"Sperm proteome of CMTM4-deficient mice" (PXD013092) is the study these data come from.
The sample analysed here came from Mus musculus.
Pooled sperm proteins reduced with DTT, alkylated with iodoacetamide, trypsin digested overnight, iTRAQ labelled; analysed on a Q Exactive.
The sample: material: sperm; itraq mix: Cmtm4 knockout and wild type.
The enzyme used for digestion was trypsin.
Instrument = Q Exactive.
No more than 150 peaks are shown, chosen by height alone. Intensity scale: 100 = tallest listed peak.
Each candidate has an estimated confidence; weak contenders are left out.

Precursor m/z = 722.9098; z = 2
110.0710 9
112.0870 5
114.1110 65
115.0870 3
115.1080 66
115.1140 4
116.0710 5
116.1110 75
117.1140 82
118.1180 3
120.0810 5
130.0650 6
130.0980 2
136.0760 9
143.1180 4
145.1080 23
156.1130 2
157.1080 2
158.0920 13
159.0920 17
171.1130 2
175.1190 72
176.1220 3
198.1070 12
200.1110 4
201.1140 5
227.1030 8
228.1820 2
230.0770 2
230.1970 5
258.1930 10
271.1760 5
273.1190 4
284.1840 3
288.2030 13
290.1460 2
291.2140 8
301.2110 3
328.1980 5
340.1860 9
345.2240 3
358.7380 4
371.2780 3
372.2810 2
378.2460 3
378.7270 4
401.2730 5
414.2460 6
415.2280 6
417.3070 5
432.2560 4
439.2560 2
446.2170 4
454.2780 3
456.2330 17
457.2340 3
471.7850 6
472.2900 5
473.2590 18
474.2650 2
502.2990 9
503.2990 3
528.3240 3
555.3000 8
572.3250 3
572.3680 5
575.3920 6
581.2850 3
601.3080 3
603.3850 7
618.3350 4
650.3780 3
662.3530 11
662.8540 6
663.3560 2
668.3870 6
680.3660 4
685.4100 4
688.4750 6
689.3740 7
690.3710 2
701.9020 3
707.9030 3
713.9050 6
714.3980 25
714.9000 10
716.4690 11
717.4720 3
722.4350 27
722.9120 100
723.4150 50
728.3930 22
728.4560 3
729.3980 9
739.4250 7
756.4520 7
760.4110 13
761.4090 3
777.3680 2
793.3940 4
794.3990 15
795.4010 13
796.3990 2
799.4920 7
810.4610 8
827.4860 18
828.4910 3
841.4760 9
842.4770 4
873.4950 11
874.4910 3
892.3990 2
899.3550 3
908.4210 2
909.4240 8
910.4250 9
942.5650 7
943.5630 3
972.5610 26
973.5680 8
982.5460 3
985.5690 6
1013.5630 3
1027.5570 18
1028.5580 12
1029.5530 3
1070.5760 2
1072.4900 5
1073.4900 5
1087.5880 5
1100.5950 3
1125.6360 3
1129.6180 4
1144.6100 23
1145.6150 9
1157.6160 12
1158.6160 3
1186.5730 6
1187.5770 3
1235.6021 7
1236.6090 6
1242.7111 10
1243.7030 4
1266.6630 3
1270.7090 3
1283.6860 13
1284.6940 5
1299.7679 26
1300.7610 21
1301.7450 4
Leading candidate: [iTRAQ4plex]-RGDVLAAWSGIR [confident, 99%]
Modified residues: an iTRAQ 4-plex tag on the N-terminus | Calculated mass: 1443.8068 Da | Explained intensity: 64% | Bond coverage: 11 of 11 | Protein: Glycerol-3-phosphate dehydrogenase, mitochondrial (Gpd2, Q64521) | Protein positions: 391-402 | Organism: Mus musculus | Measured neutral mass: 1443.805 Da
Interpreted peaks:
precursor²⁺: 722.9120
reporter: 117.1140
reporter: 116.1110
y1: 175.1190
reporter: 115.1080
reporter: 114.1110
precursor²⁺ iso1: 723.4150
y9: 972.5610
precursor-NH3²⁺: 714.3980
cleaved tag: 145.1080
y11: 1144.6100
b3: 473.2590
b7: 827.4860
b3-NH3: 456.2330
imm W: 159.0920
y2: 288.2030
y1-NH3: 158.0920
y7: 760.4110
b10: 1157.6160
y8: 873.4950
a11: 1242.7111
precursor-NH3²⁺ iso1: 714.9000
y11 iso1: 1145.6150
b4-NH3: 555.3000
b7-NH3: 810.4610
y9 iso1: 973.5680
a7: 799.4920
y6: 689.3740
b6: 756.4520
b6-NH3: 739.4250
a8: 985.5690
y4-NH3: 415.2280
precursor-H2O²⁺: 713.9050
b7²⁺: 414.2460
b5-NH3: 668.3870
imm R-NH3: 112.0870
y10: 1087.5880
y3-NH3: 328.1980
y2-NH3: 271.1760
b5: 685.4100
int(GI-CO): 143.1180
y4: 432.2560
reporter: 115.1140
y5: 618.3350
a10: 1129.6180
b6²⁺: 378.7270
a6: 728.4560
reporter iso1: 118.1180
y3: 345.2240
y1 iso1: 176.1220
b7 iso1: 828.4910
y5-NH3: 601.3080
b9: 1100.5950
b10 iso1: 1158.6160
b3-NH3 iso1: 457.2340
b8: 1013.5630
y7 iso1: 761.4090
b11: 1270.7090
b1: 301.2110
y8 iso1: 874.4910
b4: 572.3250
b3 iso1: 474.2650
y1-H2O: 157.1080
int(GI): 171.1130
y6 iso1: 690.3710